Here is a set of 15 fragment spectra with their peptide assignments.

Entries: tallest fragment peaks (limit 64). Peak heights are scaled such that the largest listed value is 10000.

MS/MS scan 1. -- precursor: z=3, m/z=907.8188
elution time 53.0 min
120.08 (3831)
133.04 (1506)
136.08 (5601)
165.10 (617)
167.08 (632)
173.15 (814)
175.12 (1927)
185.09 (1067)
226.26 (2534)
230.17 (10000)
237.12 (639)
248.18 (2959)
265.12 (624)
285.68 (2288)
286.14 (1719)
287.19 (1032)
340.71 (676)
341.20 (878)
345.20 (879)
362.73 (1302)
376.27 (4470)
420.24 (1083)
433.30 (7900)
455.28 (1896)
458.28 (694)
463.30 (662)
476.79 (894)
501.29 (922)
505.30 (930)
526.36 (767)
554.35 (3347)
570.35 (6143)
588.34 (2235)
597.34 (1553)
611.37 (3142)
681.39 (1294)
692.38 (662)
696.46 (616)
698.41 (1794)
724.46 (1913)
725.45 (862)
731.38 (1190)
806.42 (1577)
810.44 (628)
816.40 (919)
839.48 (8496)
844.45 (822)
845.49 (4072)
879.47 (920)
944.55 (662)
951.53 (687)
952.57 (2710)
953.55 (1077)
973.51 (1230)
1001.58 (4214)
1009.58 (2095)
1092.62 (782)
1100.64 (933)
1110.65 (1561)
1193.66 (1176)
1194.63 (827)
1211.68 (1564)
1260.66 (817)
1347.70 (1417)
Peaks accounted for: 120.08: imm. F; 133.04: imm. C(cam); 136.08: imm. Y; 230.17: cleaved tag; 237.12: int. TY-28; 265.12: int. TY; 285.68: y3^2; 286.14: int. GID; 287.19: b1; 341.20: y4-17^2; 376.27: y1; 433.30: y2; 455.28: b3; 501.29: y7^2; 526.36: a4; 554.35: b4; 570.35: y3; 611.37: b5; 681.39: y4-17; 696.46: a6; 698.41: y4; 724.46: b6; 806.42: y12^2; 839.48: b7; 845.49: y5; 944.55: y6; 952.57: b8; 1001.58: y7; 1009.58: b9; 1092.62: b10-18; 1100.64: y8; 1110.65: b10; 1193.66: b11-18; 1211.68: b11; 1260.66: y9; 1347.70: y10
Candidate: (+229.16)-GPAVGIDLGTTYSC(+57.02)VGVFQHGK(+229.16) - 99%
Molecular formula: C116[13C]8H195N29[15N]2O35S
Calculated mass: 2720.4362 Da
Matched intensity: 75%
Observed mass: 2720.435 Da

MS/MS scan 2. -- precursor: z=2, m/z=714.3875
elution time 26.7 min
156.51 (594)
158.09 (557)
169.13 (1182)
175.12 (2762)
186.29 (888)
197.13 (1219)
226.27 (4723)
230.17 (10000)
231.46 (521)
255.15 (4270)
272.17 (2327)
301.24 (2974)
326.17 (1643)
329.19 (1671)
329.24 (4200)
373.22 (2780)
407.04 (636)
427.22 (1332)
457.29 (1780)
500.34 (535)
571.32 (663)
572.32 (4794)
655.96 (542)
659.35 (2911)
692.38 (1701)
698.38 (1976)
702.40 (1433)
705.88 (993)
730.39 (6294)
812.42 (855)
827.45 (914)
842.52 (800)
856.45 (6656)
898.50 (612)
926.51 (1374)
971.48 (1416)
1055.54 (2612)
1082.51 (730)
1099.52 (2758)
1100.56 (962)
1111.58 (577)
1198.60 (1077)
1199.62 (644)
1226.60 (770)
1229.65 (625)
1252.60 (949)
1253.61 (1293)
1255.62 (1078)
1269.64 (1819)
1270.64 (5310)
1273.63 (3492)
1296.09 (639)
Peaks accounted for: 158.09: y1-17; 169.13: int. PV-28; 175.12: y1; 197.13: int. PV; 230.17: cleaved tag; 255.15: y2-17; 272.17: y2; 301.24: a1; 326.17: int. PVE; 329.24: b1; 373.22: y3; 427.22: int. PVET; 457.29: b2; 572.32: b3; 659.35: b4; 698.38: y6; 702.40: a5; 705.88: precursor-17^2; 730.39: b5; 827.45: b6; 856.45: y8; 926.51: b7; 971.48: y9; 1055.54: b8; 1082.51: y10-17
Candidate: (+229.16)-VQDSAPVETPR - 99%
Molecular formula: C58[13C]4H103N16[15N]O21
Calculated mass: 1426.7619 Da
Matched intensity: 65%
Observed mass: 1426.760 Da

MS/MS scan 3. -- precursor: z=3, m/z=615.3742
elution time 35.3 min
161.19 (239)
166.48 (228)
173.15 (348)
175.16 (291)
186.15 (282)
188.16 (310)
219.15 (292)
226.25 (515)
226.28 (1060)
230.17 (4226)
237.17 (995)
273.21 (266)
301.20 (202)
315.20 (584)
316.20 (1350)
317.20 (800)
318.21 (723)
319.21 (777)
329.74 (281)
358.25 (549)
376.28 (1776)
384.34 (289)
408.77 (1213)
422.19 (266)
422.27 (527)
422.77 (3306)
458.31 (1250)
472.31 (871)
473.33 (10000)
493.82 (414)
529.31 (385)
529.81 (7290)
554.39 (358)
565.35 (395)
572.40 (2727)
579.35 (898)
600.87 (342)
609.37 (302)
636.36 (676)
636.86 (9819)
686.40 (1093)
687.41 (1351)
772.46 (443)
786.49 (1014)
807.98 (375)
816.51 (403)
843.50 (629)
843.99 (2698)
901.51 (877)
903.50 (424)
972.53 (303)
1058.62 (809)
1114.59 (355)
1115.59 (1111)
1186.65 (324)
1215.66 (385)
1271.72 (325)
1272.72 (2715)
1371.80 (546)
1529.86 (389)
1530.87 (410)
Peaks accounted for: 230.17: cleaved tag; 237.17: y2^2; 273.21: a1; 329.74: b2^2; 358.25: b3^2; 376.28: y1; 422.77: b4^2; 472.31: b5^2; 473.33: y2; 529.81: b6^2; 554.39: y3-18; 572.40: y3; 579.35: b7^2; 609.37: precursor-18^3; 636.86: b8^2; 686.40: b9^2; 687.41: y4; 772.46: y10^2; 786.49: y5; 901.51: y6; 1058.62: b6; 1186.65: y9; 1272.72: b8; 1371.80: b9
Candidate: (+229.16)-AK(+229.16)GEVDVDVPK(+229.16) - 99%
Molecular formula: C74[13C]12H145N16[15N]3O24
Calculated mass: 1843.1023 Da
Matched intensity: 71%
Observed mass: 1843.101 Da

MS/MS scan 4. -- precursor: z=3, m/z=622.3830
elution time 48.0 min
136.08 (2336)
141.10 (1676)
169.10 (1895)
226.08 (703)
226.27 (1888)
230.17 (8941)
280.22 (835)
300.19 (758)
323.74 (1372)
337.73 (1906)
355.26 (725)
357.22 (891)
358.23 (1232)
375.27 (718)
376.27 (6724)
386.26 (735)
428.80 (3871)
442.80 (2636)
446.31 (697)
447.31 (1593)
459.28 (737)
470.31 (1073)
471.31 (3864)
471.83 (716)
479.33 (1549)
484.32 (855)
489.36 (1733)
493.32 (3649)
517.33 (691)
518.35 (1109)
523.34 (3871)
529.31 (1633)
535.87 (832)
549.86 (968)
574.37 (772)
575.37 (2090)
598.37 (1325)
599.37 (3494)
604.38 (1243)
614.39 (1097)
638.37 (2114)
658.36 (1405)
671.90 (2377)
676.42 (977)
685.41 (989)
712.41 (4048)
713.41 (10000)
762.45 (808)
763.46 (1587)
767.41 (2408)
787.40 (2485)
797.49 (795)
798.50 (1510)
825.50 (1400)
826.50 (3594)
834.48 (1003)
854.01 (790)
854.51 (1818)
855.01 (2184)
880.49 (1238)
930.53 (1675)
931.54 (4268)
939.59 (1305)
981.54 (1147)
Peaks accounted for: 230.17: cleaved tag; 337.73: b2^2; 376.27: y1; 386.26: b3^2; 442.80: b4^2; 484.32: b5-18^2; 493.32: b5^2; 523.34: y2; 549.86: b6^2; 614.39: b7^2; 638.37: y3; 671.90: b8^2; 767.41: y4; 880.49: y5; 981.54: y6
Candidate: (+229.16)-K(+229.16)SPLTLEDFK(+229.16) - 99%
Molecular formula: C78[13C]12H148N15[15N]3O23
Calculated mass: 1864.1278 Da
Matched intensity: 32%
Observed mass: 1864.127 Da

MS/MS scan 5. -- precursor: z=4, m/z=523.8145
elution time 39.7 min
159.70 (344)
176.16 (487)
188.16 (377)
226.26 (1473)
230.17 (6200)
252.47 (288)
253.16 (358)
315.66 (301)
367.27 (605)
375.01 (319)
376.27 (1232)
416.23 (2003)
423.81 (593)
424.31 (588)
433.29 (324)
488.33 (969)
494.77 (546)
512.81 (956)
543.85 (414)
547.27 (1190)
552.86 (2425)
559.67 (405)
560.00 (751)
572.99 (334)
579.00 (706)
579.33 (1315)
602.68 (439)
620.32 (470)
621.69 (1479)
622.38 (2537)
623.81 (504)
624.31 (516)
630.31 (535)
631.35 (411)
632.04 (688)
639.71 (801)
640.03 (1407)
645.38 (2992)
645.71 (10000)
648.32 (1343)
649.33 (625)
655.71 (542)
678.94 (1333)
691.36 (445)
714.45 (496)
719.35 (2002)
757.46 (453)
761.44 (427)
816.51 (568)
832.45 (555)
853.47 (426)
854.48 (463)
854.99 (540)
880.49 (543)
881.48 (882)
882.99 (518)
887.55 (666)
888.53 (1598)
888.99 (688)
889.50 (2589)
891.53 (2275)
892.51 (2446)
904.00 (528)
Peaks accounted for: 230.17: cleaved tag; 367.27: y2^2; 376.27: y1; 416.23: b2; 423.81: y3^2; 488.33: y4^2; 494.77: b7^2; 543.85: y5-18^2; 547.27: b3; 552.86: y5^2; 559.67: y10^3; 560.00: y10^3 isotope; 572.99: b11^3; 602.68: y11^3; 620.32: a4; 622.38: y6-17^2; 623.81: b9^2; 624.31: b9^2 isotope; 630.31: b4-18; 648.32: b4; 678.94: y7-17^2; 691.36: a5; 714.45: y8-17^2; 719.35: b5; 832.45: b6
Candidate: (+229.16)-GEMTALREELK(+229.16)K(+229.16) - 99%
Molecular formula: C83[13C]12H165N20[15N]3O26S
Calculated mass: 2091.2330 Da
Matched intensity: 40%
Observed mass: 2091.229 Da

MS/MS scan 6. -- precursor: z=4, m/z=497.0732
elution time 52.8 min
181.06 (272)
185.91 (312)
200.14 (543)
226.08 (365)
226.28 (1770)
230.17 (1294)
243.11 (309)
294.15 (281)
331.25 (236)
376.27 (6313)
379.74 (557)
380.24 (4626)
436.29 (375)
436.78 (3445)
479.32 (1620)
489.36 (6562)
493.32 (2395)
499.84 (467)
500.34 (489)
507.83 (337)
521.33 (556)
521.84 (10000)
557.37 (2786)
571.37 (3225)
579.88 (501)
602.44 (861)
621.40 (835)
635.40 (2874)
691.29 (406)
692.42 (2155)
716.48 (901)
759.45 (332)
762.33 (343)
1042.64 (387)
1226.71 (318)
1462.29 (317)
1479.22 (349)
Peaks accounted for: 230.17: cleaved tag; 243.11: int. QN; 376.27: y1; 380.24: b3^2; 436.78: b4^2; 489.36: y2; 493.32: b5^2; 521.84: b6^2; 571.37: b7^2; 602.44: y3; 635.40: b8^2; 692.42: b9^2; 716.48: y4
Candidate: (+229.16)-GK(+229.16)DLIGVQNLLK(+229.16) - 99%
Molecular formula: C82[13C]12H164N19[15N]3O23
Calculated mass: 1984.2653 Da
Matched intensity: 75%
Observed mass: 1984.264 Da

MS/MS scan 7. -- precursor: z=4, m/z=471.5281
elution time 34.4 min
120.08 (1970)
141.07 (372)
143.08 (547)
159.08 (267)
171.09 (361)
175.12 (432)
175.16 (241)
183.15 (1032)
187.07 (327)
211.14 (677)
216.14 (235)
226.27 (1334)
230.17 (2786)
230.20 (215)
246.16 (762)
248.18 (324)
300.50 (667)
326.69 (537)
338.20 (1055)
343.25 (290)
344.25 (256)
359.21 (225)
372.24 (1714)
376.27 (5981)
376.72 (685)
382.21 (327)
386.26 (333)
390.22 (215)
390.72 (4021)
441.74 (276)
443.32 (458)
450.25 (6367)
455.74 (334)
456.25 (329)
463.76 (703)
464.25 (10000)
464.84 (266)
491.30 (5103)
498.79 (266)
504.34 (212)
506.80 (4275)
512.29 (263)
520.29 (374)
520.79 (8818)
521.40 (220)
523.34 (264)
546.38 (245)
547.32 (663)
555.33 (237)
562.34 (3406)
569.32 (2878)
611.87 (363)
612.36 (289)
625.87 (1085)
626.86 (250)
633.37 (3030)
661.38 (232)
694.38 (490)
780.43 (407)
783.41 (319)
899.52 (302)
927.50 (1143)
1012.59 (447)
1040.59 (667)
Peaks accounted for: 120.08: imm. F; 143.08: int. AA; 159.08: int. AD-28; 183.15: int. IP-28; 187.07: int. AD; 211.14: int. IP; 230.17: cleaved tag; 246.16: y2^2; 326.69: b3^2; 376.27: y1; 382.21: b4-17^2; 390.72: b4^2; 455.74: b5-17^2; 464.25: b5^2; 491.30: y2; 512.29: b6-17^2; 520.79: b6^2; 562.34: y3; 569.32: b7^2; 625.87: b8^2; 633.37: y4; 661.38: b9^2; 780.43: b4; 927.50: b5; 1012.59: a6; 1040.59: b6
Candidate: (+229.16)-RHEQFIPIAADK(+229.16) - 99%
Molecular formula: C80[13C]8H141N21[15N]2O22
Calculated mass: 1882.0831 Da
Matched intensity: 69%
Observed mass: 1882.083 Da

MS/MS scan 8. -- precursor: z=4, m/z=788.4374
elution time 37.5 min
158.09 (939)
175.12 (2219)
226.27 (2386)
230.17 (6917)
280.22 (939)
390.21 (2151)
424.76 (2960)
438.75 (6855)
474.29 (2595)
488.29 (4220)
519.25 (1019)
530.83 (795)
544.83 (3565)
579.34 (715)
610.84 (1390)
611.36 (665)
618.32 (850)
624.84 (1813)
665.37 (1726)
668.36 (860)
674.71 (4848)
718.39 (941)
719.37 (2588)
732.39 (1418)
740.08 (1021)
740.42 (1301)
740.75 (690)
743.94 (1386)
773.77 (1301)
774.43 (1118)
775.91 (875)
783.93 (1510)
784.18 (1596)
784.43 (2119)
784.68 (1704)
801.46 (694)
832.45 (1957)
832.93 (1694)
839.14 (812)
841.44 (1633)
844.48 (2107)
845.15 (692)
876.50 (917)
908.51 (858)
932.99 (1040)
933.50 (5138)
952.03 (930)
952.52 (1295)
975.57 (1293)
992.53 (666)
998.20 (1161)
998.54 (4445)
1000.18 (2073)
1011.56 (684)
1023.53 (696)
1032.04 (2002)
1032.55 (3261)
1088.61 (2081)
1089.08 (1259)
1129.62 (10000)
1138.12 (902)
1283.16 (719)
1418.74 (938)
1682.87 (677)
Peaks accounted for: 158.09: y1-17; 175.12: y1; 230.17: cleaved tag; 390.21: y3; 438.75: b3^2; 488.29: b4^2; 519.25: y4; 544.83: b5^2; 618.32: y5; 624.84: b6^2; 668.36: b7^2; 674.71: b11^3; 719.37: y6; 732.39: b8^2; 740.08: b13^3; 743.94: y11^2; 773.77: b14^3; 775.91: b9^2; 783.93: precursor-18^4; 784.18: precursor-17^4; 784.43: precursor-17^4 isotope; 784.68: precursor-17^4 2nd isotope; 832.45: y7; 832.93: b10^2; 844.48: y13^2; 845.15: b16^3; 876.50: b3; 908.51: y14^2; 933.50: y8; 952.03: y15^2; 952.52: y15^2 isotope; 975.57: b4; 1011.56: b11^2; 1023.53: y16-17^2; 1032.04: y16^2; 1032.55: y9; 1129.62: y10; 1138.12: y18^2
Candidate: (+229.16)-K(+229.16)C(+57.02)EVLC(+57.02)SQSNK(+229.16)PVTLTVEQSR - 99%
Molecular formula: C125[13C]12H235N34[15N]3O42S2
Calculated mass: 3149.7145 Da
Matched intensity: 70%
Observed mass: 3149.720 Da

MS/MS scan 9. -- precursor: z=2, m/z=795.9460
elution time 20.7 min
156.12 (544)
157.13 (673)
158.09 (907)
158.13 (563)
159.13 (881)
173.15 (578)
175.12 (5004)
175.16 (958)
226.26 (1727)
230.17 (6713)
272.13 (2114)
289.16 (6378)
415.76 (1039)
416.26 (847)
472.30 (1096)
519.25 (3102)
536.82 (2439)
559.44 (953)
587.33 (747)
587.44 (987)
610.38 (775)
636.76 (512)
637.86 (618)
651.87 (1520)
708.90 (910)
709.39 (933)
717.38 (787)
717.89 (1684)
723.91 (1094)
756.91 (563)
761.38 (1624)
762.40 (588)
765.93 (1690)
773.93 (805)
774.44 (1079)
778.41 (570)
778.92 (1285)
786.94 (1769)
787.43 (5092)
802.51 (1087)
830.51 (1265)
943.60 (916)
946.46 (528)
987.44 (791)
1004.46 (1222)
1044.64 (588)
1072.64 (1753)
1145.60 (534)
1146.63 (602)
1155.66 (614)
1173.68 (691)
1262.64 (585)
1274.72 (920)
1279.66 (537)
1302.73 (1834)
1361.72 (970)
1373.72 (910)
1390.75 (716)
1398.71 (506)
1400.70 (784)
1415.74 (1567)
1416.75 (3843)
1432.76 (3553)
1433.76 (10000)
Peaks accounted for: 158.09: y1-17; 175.12: y1; 230.17: cleaved tag; 272.13: y2-17; 289.16: y2; 472.30: b4^2; 519.25: y4; 536.82: b5^2; 651.87: b7^2; 708.90: b8^2; 761.38: y6; 786.94: precursor-18^2; 787.43: precursor-17^2; 802.51: a3; 830.51: b3; 943.60: b4; 987.44: y8-17; 1004.46: y8; 1044.64: a5; 1072.64: b5; 1173.68: b6; 1302.73: b7
Candidate: (+229.16)-K(+229.16)NELETENR - 99%
Molecular formula: C61[13C]8H117N17[15N]2O23
Calculated mass: 1589.8779 Da
Matched intensity: 49%
Observed mass: 1589.877 Da

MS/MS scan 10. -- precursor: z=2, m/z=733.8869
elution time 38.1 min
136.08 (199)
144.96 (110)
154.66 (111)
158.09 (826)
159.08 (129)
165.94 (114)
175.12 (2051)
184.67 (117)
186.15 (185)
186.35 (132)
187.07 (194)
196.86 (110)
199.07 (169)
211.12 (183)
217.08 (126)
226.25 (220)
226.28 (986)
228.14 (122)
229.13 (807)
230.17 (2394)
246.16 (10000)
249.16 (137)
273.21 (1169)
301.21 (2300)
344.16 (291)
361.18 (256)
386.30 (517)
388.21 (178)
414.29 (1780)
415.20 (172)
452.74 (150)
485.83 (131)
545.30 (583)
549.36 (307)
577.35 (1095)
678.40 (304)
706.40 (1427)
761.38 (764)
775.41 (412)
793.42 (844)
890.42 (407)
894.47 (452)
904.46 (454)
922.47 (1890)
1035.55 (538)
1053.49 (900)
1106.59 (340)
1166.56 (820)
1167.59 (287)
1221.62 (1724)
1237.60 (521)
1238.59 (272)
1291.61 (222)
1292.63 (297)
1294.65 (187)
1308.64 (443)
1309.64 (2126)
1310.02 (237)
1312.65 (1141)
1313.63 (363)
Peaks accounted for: 136.08: imm. Y; 158.09: y1-17; 159.08: int. AD-28; 175.12: y1; 187.07: int. AD; 217.08: int. ES; 228.14: y2-18; 229.13: y2-17; 230.17: cleaved tag; 246.16: y2; 273.21: a1; 301.21: b1; 344.16: y3-17; 361.18: y3; 386.30: a2; 414.29: b2; 415.20: y4-17; 545.30: y5; 549.36: a3; 577.35: b3; 678.40: a4; 706.40: b4; 761.38: y7; 775.41: b5-18; 793.42: b5; 890.42: y8; 894.47: a6; 904.46: b6-18; 922.47: b6; 1035.55: b7; 1053.49: y9; 1106.59: b8; 1166.56: y10; 1221.62: b9
Candidate: (+229.16)-ALYESELADAR - 99%
Molecular formula: C61[13C]4H104N15[15N]O22
Calculated mass: 1465.7616 Da
Matched intensity: 80%
Observed mass: 1465.759 Da

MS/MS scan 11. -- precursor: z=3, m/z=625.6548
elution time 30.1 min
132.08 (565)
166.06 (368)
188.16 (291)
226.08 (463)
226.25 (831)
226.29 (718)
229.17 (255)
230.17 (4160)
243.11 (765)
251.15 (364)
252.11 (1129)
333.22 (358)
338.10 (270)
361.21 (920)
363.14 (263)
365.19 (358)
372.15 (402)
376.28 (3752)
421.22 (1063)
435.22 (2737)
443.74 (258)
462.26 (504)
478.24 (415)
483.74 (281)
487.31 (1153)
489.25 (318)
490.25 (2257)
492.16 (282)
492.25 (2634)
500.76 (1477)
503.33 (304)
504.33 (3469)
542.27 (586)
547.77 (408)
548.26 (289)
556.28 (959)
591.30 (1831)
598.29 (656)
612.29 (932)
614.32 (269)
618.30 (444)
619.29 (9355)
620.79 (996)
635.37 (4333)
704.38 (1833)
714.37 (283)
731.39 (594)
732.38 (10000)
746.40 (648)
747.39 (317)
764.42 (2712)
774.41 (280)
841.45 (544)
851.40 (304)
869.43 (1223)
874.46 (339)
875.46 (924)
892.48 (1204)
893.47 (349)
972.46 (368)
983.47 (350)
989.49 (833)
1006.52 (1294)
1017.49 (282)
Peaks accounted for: 230.17: cleaved tag; 243.11: int. NQ; 251.15: int. LH; 252.11: int. HN; 333.22: a1; 361.21: b1; 365.19: int. LHN; 372.15: int. NQE; 376.28: y1; 435.22: b5^2; 462.26: a2; 483.74: b6-17^2; 487.31: y2-17; 490.25: b2; 492.25: b6^2; 504.33: y2; 547.77: b7-17^2; 556.28: b7^2; 591.30: a3; 612.29: b8-17^2; 619.29: b3; 620.79: b8^2; 635.37: y3; 704.38: a4; 714.37: b4-18; 732.38: b4; 746.40: y4-18; 747.39: y4-17; 764.42: y4; 841.45: a5; 869.43: b5; 874.46: y5-18; 875.46: y5-17; 892.48: y5; 983.47: b6; 989.49: y6-17; 1006.52: y6
Candidate: (+229.16)-MEELHNQEMQK(+229.16) - 99%
Molecular formula: C73[13C]8H133N19[15N]2O25S2
Calculated mass: 1873.9432 Da
Matched intensity: 84%
Observed mass: 1873.943 Da

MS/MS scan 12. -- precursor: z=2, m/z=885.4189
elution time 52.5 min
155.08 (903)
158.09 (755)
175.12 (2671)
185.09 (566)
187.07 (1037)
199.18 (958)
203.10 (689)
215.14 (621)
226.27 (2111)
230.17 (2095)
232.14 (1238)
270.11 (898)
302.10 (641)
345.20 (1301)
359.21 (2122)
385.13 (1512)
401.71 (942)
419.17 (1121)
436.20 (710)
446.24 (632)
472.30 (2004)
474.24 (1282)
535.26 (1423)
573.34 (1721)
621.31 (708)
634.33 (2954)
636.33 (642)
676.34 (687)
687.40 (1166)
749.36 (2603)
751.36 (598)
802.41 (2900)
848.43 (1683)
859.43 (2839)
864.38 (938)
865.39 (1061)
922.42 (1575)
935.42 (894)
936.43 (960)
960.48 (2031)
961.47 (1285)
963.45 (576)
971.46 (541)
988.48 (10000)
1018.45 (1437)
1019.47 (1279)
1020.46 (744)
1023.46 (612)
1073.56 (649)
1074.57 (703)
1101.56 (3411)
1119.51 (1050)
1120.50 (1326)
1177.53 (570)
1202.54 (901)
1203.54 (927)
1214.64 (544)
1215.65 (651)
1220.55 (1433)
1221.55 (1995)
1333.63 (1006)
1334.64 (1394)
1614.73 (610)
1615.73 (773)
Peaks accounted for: 158.09: y1-17; 175.12: y1; 230.17: cleaved tag; 232.14: y2; 345.20: b1; 446.24: a2; 474.24: b2; 621.31: b3; 676.34: y6; 848.43: y8; 922.42: b5; 963.45: y9; 1023.46: b6
Candidate: (+229.16)-DEFWDTAPAFEGR - 99%
Molecular formula: C78[13C]4H113N18[15N]O25
Calculated mass: 1768.8260 Da
Matched intensity: 18%
Observed mass: 1768.823 Da

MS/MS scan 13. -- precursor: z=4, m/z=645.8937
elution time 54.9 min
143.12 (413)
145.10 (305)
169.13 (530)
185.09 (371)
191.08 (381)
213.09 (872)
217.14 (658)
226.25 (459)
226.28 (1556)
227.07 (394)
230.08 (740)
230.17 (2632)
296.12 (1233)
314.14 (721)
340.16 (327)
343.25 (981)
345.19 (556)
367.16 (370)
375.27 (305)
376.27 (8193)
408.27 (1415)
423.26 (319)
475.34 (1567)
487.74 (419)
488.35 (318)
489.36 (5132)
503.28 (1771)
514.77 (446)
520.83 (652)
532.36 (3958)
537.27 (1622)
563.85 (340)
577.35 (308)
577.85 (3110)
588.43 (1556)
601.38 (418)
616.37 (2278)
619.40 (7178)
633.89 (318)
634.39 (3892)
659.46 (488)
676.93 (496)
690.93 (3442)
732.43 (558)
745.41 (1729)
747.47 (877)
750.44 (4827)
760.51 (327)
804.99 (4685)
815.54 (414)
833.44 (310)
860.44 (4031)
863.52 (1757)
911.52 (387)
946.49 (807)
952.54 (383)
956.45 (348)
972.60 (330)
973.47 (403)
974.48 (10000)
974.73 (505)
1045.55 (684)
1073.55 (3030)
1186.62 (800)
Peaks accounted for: 230.17: cleaved tag; 296.12: int. PDT-18; 314.14: int. PDT; 345.19: b1; 376.27: y1; 408.27: b3^2; 489.36: y2; 520.83: b5^2; 577.85: b6^2; 588.43: y3; 634.39: b7^2; 659.46: y4; 690.93: b8^2; 747.47: b9^2; 760.51: y5; 804.99: b10^2; 815.54: b3; 952.54: b13-18^2; 972.60: y7
Candidate: (+229.16)-DIK(+229.16)PQNLLLDPDTAVLK(+229.16) - 99%
Molecular formula: C109[13C]12H205N24[15N]3O33
Calculated mass: 2579.5507 Da
Matched intensity: 40%
Observed mass: 2579.546 Da

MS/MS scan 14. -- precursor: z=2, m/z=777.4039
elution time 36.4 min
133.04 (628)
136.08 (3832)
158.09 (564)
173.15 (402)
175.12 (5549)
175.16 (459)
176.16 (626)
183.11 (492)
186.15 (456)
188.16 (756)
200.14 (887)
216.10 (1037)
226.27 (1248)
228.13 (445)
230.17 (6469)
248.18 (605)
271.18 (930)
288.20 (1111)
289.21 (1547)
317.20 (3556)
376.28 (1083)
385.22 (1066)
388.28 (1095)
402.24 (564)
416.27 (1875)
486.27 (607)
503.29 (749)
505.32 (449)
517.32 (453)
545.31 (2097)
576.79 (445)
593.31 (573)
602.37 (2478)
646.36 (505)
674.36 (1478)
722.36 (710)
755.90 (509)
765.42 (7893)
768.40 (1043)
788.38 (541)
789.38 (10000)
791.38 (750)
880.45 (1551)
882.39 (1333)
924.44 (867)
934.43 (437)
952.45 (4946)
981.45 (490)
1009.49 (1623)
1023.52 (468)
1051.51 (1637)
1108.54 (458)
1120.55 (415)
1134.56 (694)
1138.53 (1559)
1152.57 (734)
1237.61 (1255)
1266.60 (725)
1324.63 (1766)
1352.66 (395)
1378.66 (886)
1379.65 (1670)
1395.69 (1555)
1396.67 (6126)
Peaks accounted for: 136.08: imm. Y; 158.09: y1-17; 175.12: y1; 200.14: int. NI-28; 216.10: int. TN; 228.13: int. NI; 230.17: cleaved tag; 271.18: y2-17; 288.20: y2; 289.21: a1; 317.20: b1; 385.22: y3-17; 388.28: a2; 402.24: y3; 416.27: b2; 486.27: y4-17; 503.29: y4; 517.32: a3; 545.31: b3; 646.36: a4; 674.36: b4; 765.42: y6; 768.40: precursor-18^2; 789.38: b5; 880.45: y7; 934.43: b6-18; 952.45: b6; 1009.49: y8; 1023.52: a7; 1051.51: b7; 1134.56: b8-18; 1138.53: y9; 1152.57: b8; 1237.61: y10; 1266.60: b9
Candidate: (+229.16)-SVEEDYVTNIR - 99%
Molecular formula: C64[13C]4H109N16[15N]O24
Calculated mass: 1552.7936 Da
Matched intensity: 71%
Observed mass: 1552.793 Da

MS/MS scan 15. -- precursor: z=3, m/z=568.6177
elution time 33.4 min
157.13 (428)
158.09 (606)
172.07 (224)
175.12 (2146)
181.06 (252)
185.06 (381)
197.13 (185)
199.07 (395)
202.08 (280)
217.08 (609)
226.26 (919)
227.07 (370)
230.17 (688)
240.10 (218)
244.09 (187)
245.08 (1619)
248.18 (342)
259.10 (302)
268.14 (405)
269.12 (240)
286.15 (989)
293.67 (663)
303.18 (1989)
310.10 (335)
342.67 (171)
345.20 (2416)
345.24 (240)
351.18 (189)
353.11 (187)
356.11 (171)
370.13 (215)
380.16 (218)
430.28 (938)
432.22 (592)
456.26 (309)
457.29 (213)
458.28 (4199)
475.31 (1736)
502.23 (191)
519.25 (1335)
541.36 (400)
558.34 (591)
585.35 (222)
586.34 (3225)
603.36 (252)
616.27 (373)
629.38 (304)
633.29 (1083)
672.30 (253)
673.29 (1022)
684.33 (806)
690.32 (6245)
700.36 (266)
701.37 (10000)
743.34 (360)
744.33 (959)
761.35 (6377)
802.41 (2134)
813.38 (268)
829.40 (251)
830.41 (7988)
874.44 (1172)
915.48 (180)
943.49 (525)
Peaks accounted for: 158.09: y1-17; 172.07: int. GN; 175.12: y1; 199.07: int. SE-18; 202.08: int. NS; 217.08: int. SE; 227.07: int. DE-18; 230.17: cleaved tag; 244.09: int. QD; 245.08: int. DE; 259.10: int. GNS; 286.15: y2-17; 303.18: y2; 345.20: b1; 430.28: a2; 432.22: y3; 458.28: b2; 502.23: y4-17; 519.25: y4; 558.34: a3; 586.34: b3; 616.27: y5-17; 633.29: y5; 672.30: y6-18; 673.29: y6-17; 684.33: b4-17; 690.32: y6; 701.37: b4; 743.34: y7-18; 744.33: y7-17; 761.35: y7; 802.41: a5; 813.38: b5-17; 830.41: b5; 874.44: y8; 943.49: b6
Candidate: (+229.16)-DLQDELAGNSEQR - 99%
Molecular formula: C66[13C]4H115N20[15N]O28
Calculated mass: 1702.8325 Da
Matched intensity: 87%
Observed mass: 1702.831 Da

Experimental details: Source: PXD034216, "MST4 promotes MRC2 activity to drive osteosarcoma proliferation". The material is from Homo sapiens. Recorded for this sample: strain: SaOS-2; material: osteosarcoma cells; tmt mix: MST4 overexpression and empty vector control, three replicates each. The proteins had been digested by trypsin. The fragmentation method was HCD, and the measurements were made on Orbitrap Fusion.